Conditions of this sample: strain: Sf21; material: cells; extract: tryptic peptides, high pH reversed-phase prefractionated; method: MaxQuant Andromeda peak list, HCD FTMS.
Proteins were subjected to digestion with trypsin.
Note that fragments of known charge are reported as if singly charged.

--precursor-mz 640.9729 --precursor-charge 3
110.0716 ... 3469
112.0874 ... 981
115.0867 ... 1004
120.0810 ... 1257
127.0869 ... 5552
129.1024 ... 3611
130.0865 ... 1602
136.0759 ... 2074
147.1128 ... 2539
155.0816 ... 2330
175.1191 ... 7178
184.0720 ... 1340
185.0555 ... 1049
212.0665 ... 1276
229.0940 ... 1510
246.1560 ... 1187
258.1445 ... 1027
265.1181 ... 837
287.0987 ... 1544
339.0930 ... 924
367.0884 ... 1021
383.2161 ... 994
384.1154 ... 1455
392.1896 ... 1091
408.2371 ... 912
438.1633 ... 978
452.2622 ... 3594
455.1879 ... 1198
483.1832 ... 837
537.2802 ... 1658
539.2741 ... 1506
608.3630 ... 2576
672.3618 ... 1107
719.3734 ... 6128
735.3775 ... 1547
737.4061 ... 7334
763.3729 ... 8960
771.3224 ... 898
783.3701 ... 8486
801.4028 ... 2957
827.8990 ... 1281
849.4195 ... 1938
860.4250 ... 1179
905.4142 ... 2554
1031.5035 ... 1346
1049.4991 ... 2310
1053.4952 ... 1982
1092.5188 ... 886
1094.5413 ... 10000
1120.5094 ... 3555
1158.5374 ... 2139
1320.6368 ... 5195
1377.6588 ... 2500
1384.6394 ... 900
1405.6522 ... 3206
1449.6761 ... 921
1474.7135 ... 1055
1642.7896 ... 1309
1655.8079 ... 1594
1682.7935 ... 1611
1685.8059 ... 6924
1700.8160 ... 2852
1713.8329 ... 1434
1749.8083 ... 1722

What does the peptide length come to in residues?
Number of residues: 16.

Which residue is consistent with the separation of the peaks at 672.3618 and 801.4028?
That is a gap of 129.0410, so it matches glutamate (E) (residue mass 129.0426).

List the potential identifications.
GPPREPEPMEERPPM(+15.99)R
Certainty: 0.99

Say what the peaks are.
1094.5413: y9-CH4SO
763.3729: b7
737.4061: y6-CH4SO
175.1191: y1
127.0869: a2
1320.6368: y11-CH4SO
452.2622: y4-CH4SO
1120.5094: b10
1405.6522: b12
801.4028: y6
608.3630: y5-CH4SO
1377.6588: a12
155.0816: b2
1158.5374: y9
1749.8083: y14-NH3
537.2802: b5
1682.7935: b15-CH4SO
735.3775: a7
860.4250: b8
672.3618: y5
112.0874: imm(R-NH3)
1449.6761: y12-CH4SO
408.2371: b4
1384.6394: y11
1092.5188: a10

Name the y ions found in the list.
y1, y5, y6, y9 and y11.